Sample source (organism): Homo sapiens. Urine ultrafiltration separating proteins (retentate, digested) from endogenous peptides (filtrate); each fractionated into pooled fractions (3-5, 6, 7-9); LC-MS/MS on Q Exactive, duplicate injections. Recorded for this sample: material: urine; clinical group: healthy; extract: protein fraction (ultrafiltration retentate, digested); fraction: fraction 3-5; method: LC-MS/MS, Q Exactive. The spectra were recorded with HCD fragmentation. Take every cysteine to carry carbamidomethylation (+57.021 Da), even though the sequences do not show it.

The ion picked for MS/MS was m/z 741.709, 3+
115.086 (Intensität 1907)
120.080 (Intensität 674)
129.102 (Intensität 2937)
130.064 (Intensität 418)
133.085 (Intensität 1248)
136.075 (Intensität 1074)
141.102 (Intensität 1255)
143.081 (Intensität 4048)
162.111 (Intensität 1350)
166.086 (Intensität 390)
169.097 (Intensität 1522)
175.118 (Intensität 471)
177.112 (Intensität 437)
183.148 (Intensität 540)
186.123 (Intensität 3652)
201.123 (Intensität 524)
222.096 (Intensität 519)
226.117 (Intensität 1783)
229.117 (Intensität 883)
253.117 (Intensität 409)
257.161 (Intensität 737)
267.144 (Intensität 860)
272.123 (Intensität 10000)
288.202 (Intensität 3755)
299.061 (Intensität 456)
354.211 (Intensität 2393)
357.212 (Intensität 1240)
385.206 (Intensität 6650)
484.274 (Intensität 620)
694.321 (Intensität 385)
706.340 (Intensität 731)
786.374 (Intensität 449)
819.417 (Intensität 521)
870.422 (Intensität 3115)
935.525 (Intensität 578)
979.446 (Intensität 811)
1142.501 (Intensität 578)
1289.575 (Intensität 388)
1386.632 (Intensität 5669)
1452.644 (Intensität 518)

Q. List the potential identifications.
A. (+43.01)-VELVPAGKPFYCLSSEDLR, 99%

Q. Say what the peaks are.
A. 175.12 = y1 +R | 288.20 = y2 +L | 819.42 = y7 | 979.45 = y8 +C | 1142.50 = y9 +Y | 1289.58 = y10 +F | 1386.63 = y11 +P | 786.37 = y13^2+ +GK | 870.42 = y15^2+ +PA | 143.08 = b1 +(+43.01)-V | 272.12 = b2 +E | 385.21 = b3 +L | 484.27 = b4 +V | 115.09 = a1 | 357.21 = a3 | 141.10 = int PA-28 | 169.10 = int PA | 186.12 = int GK | 201.12 = int LS | 226.12 = int PAG | 229.12 = int DL | 257.16 = int AGK | 354.21 = int PAGK | 120.08 = imm(F) | 136.08 = imm(Y)

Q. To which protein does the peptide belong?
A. Activin receptor type-1B (ACVR1B, P36896), residues 73 to 91.